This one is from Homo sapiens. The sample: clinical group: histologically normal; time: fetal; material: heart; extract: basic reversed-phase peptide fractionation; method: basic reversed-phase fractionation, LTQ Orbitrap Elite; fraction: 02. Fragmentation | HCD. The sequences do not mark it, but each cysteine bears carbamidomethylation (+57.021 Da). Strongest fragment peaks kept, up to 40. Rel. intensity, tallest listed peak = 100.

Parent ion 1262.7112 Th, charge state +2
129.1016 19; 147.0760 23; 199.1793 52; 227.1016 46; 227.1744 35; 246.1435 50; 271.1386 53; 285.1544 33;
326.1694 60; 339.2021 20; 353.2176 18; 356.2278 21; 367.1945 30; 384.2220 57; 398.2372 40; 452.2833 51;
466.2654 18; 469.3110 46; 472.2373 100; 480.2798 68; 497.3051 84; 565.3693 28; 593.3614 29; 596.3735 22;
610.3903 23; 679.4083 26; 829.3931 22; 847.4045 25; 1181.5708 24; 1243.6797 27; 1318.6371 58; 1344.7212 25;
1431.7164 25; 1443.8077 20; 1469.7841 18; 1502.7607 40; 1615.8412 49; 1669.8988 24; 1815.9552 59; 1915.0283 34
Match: LLGNVLVTVLAIHFGKEFTPEVQ - 0.99
Modifications: none
Formula: C119H190N28O32
Calculated mass: 2523.4101 Da
Backbone bonds with an ion: 13 of 22
Measured neutral mass: 2523.408 Da
Residues whose order the peaks leave open: G3-N4, T8-V9, F14-T19, P20-E21
Matched peaks: 147.0760 (y1), 199.1793 (a2), 227.1016 (internal-PE), 227.1744 (b2), 246.1435 (y2), 271.1386 (internal-GNV), 285.1544 (internal-LGN), 326.1694 (internal-PEV), 384.2220 (internal-LGNV), 398.2372 (b4), 469.3110 (a5), 472.2373 (y4), 480.2798 (b5-NH3), 497.3051 (b5), 593.3614 (b6-NH3), 610.3903 (b6), 1181.5708 (y10), 1318.6371 (y11), 1431.7164 (y12), 1502.7607 (y13), 1615.8412 (y14), 1815.9552 (y16), 1915.0283 (y17)